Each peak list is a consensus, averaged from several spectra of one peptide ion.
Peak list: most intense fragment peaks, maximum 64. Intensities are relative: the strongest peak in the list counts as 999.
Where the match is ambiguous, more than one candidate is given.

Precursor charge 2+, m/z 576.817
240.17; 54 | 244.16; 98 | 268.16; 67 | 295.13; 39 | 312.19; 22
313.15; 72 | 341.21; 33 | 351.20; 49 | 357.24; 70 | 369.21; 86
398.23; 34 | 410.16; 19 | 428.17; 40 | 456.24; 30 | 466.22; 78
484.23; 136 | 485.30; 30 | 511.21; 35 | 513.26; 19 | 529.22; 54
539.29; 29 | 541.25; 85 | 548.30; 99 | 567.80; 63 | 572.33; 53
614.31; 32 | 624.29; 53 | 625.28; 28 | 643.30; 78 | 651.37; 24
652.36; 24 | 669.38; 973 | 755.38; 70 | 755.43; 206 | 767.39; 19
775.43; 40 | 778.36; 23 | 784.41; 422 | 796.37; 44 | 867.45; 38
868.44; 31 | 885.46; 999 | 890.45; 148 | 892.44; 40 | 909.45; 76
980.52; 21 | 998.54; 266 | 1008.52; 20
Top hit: GPITDPSQLPK, near certain
PTMs: none
Elemental formula: C51H85N13O17
Share of listed intensity explained: 81%
Bond coverage: 9 of 10
From protein: Glutamine synthetase root isozyme 5 (GS1-5, P38563)
Residues: 42-52
Species: Zea mays
Ions assigned: 244.16: y2; 357.24: y3; 485.30: y4; 572.33: y5; 669.38: y6; 784.41: y7; 885.46: y8; 998.54: y9; 548.30: y10^2; 268.16: b3; 369.21: b4; 484.23: b5; 796.37: b8; 909.45: b9; 651.37: y6-18; 652.36: y6-17; 767.39: y7-17; 867.45: y8-18; 868.44: y8-17; 980.52: y9-18; 539.29: y10-18^2; 351.20: b4-18; 466.22: b5-18; 778.36: b8-18; 240.17: a3; 341.21: a4; 456.24: a5; 567.80: parent-18^2; 295.13: internal-PSQ-18; 312.19: internal-PIT; 313.15: internal-PSQ; 428.17: internal-DPSQ

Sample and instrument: Sample from Zea mays. Fragmentation was done with CID.